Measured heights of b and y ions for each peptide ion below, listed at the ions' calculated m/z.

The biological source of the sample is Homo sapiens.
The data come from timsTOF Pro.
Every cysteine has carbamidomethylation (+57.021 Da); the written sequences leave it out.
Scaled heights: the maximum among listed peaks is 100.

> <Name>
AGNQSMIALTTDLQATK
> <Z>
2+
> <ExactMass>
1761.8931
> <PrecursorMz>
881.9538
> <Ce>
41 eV
peak_mz,RA,assignment
243.109,100,b(3)
319.198,30,y(3)
371.167,45,b(4)
447.256,49,y(4)
458.199,80,b(5)
560.340,44,y(5)
589.240,62,b(6)
675.367,35,y(6)
702.324,37,b(7)
773.361,26,b(8)
776.415,30,y(7)
877.463,22,y(8)
886.445,33,b(9)
990.547,29,y(9)
1061.584,38,y(10)
1174.668,23,y(11)
1316.651,45,b(13)

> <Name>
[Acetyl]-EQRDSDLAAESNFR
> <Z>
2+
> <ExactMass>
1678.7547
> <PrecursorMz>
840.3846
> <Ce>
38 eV
peak_mz,RA,assignment
658.279,76,b(5)
773.306,100,b(6)
794.379,33,y(7)
886.390,91,b(7)
907.463,74,y(8)
1022.490,64,y(9)
1109.522,67,y(10)

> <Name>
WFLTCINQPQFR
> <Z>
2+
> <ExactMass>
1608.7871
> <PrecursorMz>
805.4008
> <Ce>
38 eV
peak_mz,RA,assignment
322.187,23,y(2)
334.155,28,b(2)
447.239,27,b(3)
450.246,35,y(3)
547.299,100,y(4)
548.287,7,b(4)
675.357,22,y(5)
708.317,11,b(5)
789.400,42,y(6)
902.484,9,y(7)
1062.515,44,y(8)
1063.503,31,b(8)
1163.563,65,y(9)
1276.647,33,y(10)
1423.715,14,y(11)

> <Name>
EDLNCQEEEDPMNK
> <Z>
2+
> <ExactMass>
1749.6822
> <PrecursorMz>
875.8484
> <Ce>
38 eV
peak_mz,RA,assignment
245.077,69,b(2)
261.156,29,y(2)
358.161,51,b(3)
392.196,45,y(3)
472.204,81,b(4)
489.249,100,y(4)
604.276,54,y(5)
632.234,46,b(5)
733.319,68,y(6)
760.293,38,b(6)
862.361,39,y(7)
991.404,77,y(8)
1018.378,54,b(8)
1119.462,35,y(9)
1147.421,26,b(9)
1262.448,76,b(10)
1279.493,46,y(10)
1393.536,31,y(11)

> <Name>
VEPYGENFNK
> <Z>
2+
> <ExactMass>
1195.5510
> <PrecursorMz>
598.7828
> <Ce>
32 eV
peak_mz,RA,assignment
261.156,74,y(2)
708.331,96,y(6)
871.394,100,y(7)
968.447,83,y(8)
1097.490,19,y(9)

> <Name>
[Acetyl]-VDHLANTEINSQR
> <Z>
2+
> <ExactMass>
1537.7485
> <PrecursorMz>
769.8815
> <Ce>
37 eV
peak_mz,RA,assignment
394.172,88,b(3)
504.252,56,y(4)
507.256,62,b(4)
578.293,62,b(5)
617.337,96,y(5)
692.336,66,b(6)
793.384,59,b(7)
847.427,45,y(7)
922.427,70,b(8)
961.470,100,y(8)
1032.507,48,y(9)
1035.510,46,b(9)
1145.591,66,y(10)
1282.650,38,y(11)

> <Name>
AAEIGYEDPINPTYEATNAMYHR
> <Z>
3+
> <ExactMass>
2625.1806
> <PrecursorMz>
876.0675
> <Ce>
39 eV
peak_mz,RA,assignment
272.124,100,b(3)
385.208,43,b(4)
442.230,50,b(5)
605.293,37,b(6)
606.282,36,y(4)
628.280,11,y(10) 2+
677.319,36,y(5)
727.330,63,y(12) 2+
734.336,26,b(7)
784.352,5,y(13) 2+
791.362,24,y(6)
889.420,53,y(15) 2+
892.409,17,y(7)
963.447,57,y(8)
1011.455,50,y(17) 2+
1092.489,10,y(9)
1092.986,40,y(18) 2+
1121.497,62,y(19) 2+
1178.039,44,y(20) 2+
1453.653,33,y(12)

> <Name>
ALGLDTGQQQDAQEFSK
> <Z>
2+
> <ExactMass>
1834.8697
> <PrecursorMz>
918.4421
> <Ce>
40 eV
peak_mz,RA,assignment
381.213,62,y(3)
638.314,88,y(5)
709.352,58,y(6)
756.389,68,b(8)
824.378,54,y(7)
952.437,100,y(8)
1012.506,40,b(10)
1080.496,64,y(9)
1127.533,53,b(11)
1208.554,49,y(10)
1265.576,47,y(11)
1481.650,53,y(13)

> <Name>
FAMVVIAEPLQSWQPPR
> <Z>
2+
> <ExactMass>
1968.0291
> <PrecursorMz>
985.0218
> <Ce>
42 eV
peak_mz,RA,assignment
369.224,40,y(3)
449.222,100,b(4)
548.290,85,b(5)
661.374,38,b(6)
732.411,78,b(7)
770.394,69,y(6)
861.454,57,b(8)
1108.590,49,y(9)
1237.632,41,y(10)
1308.670,59,y(11)
1421.754,53,y(12)
1520.822,23,y(13)

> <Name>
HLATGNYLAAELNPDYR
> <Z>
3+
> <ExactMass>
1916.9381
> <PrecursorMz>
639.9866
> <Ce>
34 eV
peak_mz,RA,assignment
338.182,100,y(2)
550.262,92,y(4)
571.285,49,b(11) 2+
594.299,44,b(6)
664.305,56,y(5)
757.363,71,b(7)
777.389,44,y(6)
870.447,43,b(8)
906.432,27,y(7)
977.469,40,y(8)
1012.521,53,b(10)
1048.506,69,y(9)

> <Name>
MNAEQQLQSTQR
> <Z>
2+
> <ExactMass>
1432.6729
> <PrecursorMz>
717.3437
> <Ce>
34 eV
peak_mz,RA,assignment
317.128,70,b(3)
404.225,100,y(3)
446.170,57,b(4)
491.257,100,y(4)
619.316,82,y(5)
702.288,61,b(6)
732.400,28,y(6)
815.372,50,b(7)
860.458,79,y(7)
988.517,50,y(8)
1117.560,24,y(9)
1302.640,55,y(11)

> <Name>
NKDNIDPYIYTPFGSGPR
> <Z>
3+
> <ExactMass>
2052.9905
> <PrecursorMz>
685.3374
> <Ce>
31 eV
peak_mz,RA,assignment
272.172,28,y(2)
358.172,61,b(3)
359.188,82,y(7) 2+
399.193,59,b(7) 2+
416.225,53,y(4)
473.247,42,y(5)
480.725,73,b(8) 2+
547.785,47,y(10) 2+
585.299,35,b(5)
620.315,48,y(6)
669.322,33,b(11) 2+
700.326,28,b(6)
717.368,100,y(7)
797.379,38,b(7)
818.416,84,y(8)
819.894,40,b(14) 2+
863.410,40,b(15) 2+
960.442,46,b(8)
981.479,48,y(9)
1073.526,36,b(9)
1094.563,11,y(10)
1236.589,48,b(10)
1257.626,34,y(11)
1337.637,4,b(11)

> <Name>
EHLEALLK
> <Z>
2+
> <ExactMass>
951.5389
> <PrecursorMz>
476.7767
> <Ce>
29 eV
peak_mz,RA,assignment
373.281,72,y(3)
380.193,89,b(3)
444.318,79,y(4)
509.235,100,b(4)
573.361,31,y(5)
580.273,99,b(5)
686.445,28,y(6)
693.357,42,b(6)
806.441,74,b(7)

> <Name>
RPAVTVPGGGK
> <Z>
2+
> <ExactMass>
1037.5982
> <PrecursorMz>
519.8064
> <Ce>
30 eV
peak_mz,RA,assignment
261.156,40,y(3)
318.177,64,y(4)
415.230,97,y(5)
514.298,36,y(6)
525.314,48,b(5)
624.383,32,b(6)
778.457,41,b(8)
785.452,78,y(9)
835.478,72,b(9)
892.500,100,b(10)